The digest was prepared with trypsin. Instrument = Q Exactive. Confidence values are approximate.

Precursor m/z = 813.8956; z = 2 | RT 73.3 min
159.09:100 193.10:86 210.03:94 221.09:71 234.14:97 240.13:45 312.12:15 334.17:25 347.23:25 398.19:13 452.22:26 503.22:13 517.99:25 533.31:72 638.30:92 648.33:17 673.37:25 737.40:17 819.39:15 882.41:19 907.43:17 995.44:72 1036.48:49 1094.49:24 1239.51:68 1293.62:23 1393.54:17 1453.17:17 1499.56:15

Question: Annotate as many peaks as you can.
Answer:
234.14 → y2 +SK
347.23 → y3 +L
533.31 → y4 +W
648.33 → y5 +D
907.43 → y7 +C(cam)V
1036.48 → y8 +E
1293.62 → y10 +EK
221.09 → b2 +GY
334.17 → b3 +L
1094.49 → b9
638.30 → y10-18^2
193.10 → a2
159.09 → immonium W

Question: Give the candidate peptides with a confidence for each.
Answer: GYLEKEC(cam)VDWLSK, 0.99

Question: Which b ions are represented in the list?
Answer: b2, b3 and b9.